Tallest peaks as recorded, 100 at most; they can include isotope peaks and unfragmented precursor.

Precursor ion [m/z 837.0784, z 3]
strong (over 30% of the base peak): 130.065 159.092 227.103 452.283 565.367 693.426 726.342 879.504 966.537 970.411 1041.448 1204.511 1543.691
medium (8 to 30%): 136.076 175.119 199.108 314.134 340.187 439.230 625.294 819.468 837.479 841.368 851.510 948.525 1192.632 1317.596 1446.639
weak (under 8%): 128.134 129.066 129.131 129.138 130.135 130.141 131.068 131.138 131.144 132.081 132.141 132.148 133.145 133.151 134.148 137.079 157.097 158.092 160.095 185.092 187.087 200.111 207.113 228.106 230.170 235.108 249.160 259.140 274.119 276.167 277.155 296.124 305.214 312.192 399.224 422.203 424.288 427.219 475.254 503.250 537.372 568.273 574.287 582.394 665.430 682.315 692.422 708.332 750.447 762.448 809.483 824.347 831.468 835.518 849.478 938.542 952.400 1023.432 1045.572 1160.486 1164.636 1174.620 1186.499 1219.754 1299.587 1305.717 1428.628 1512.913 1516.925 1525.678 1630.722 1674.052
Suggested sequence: [TMTpro]-FIQWSPEIYAEDTGEYTR, probability 99%
PTMs: a TMTpro tag on the N-terminus
Calculated mass: 2508.2134 Da
Precursor error: +0.0 ppm
Bond coverage: 17 of 17
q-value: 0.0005
Taxon: Rattus norvegicus
Measured neutral mass: 2508.213 Da
Cleavage: one end was not made by the enzyme
Order taken from the database: none
Assigned peaks: 128.134 -> reporter ion, 129.131 -> reporter ion, 129.138 -> reporter ion, 130.135 -> reporter ion, 130.141 -> reporter ion, 131.138 -> reporter ion, 131.144 -> reporter ion, 132.141 -> reporter ion, 132.148 -> reporter ion, 133.145 -> reporter ion, 133.151 -> reporter ion, 134.148 -> reporter ion, 136.076 -> imm. Y, 137.079 -> imm. Y iso1, 157.097 -> internal SP-CO, 158.092 -> y1-NH3, 159.092 -> imm. W, 160.095 -> imm. W iso1, 175.119 -> y1, 185.092 -> internal SP, 199.108 -> internal PE-CO, 200.111 -> internal PE-CO iso1, 207.113 -> internal YA-CO, 227.103 -> internal PE, 228.106 -> internal PE iso1, 235.108 -> internal YA, 249.160 -> internal IY-CO, 259.140 -> y2-NH3, 274.119 -> internal WS, 276.167 -> y2, 277.155 -> internal IY, 296.124 -> internal SPE-H2O, 305.214 -> tag ion, 314.134 -> internal SPE, 340.187 -> internal PEI, 422.203 -> y3-NH3, 424.288 -> a1, 427.219 -> internal SPEI, 439.230 -> y3, 452.283 -> b1, 503.250 -> internal PEIY, 537.372 -> a2, 565.367 -> b2, 568.273 -> y4, 574.287 -> internal PEIYA, 625.294 -> y5, 665.430 -> a3, 693.426 -> b3, 708.332 -> y6-H2O, 726.342 -> y6, 824.347 -> y7-NH3, 841.368 -> y7, 851.510 -> a4, 879.504 -> b4, 938.542 -> a5, 948.525 -> b5-H2O, 952.400 -> y8-H2O, 966.537 -> b5, 970.411 -> y8, 1023.432 -> y9-H2O, 1041.448 -> y9, 1045.572 -> b6-H2O, 1164.636 -> a7, 1174.620 -> b7-H2O, 1186.499 -> y10-H2O, 1192.632 -> b7, 1204.511 -> y10, 1299.587 -> y11-H2O, 1305.717 -> b8, 1317.596 -> y11, 1428.628 -> y12-H2O, 1446.639 -> y12, 1525.678 -> y13-H2O, 1543.691 -> y13, 1630.722 -> y14

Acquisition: Origin (species): Rattus norvegicus. The sample: material: hippocampus; time: aged (70 weeks old at start); tmt mix: ethanol gavage and water gavage rats; fraction: 3. The proteins were cleaved with trypsin. The experiment used Q Exactive HF as its mass spectrometer.